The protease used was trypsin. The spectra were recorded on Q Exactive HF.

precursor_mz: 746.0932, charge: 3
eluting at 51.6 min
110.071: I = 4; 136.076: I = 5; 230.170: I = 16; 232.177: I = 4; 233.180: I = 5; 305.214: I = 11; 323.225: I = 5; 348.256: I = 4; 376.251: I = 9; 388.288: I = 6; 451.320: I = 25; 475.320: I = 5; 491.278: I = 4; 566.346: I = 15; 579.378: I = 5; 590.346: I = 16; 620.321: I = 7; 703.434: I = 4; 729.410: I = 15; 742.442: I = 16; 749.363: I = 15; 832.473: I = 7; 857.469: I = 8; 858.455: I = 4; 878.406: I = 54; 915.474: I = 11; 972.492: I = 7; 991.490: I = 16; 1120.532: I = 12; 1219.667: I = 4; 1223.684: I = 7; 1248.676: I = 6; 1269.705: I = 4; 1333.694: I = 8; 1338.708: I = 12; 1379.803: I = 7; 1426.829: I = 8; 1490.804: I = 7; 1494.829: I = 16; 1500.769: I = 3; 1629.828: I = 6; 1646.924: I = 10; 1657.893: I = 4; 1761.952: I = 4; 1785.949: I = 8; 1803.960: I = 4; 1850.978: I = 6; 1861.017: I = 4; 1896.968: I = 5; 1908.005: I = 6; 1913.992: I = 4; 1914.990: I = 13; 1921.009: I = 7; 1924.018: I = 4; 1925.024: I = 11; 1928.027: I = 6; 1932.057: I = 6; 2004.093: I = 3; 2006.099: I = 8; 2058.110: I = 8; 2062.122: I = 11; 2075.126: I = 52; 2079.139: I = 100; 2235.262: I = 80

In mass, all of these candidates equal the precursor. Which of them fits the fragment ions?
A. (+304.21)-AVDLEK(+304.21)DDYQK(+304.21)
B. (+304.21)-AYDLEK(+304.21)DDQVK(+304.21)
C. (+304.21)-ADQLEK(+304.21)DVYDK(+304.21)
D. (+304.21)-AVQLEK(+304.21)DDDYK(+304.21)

Choice A, (+304.21)-AVDLEK(+304.21)DDYQK(+304.21). Matched b and y ions by option: 17 for A, 4 for B, 7 for C and 7 for D.

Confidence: 99%
Labelled peaks: 451.320 (y1), 1494.829 (b8), 590.346 (b3), 742.442 (y3), 305.214 (intact tag), 1646.924 (y8), 376.251 (b1), 857.469 (y4), 1785.949 (b10), 972.492 (y5), 832.473 (b5), 1379.803 (b7), 136.076 (imm Y), 475.320 (b2), 579.378 (y2), 1861.017 (y10), 1657.893 (b9), 703.434 (b4), 1761.952 (y9), 348.256 (a1)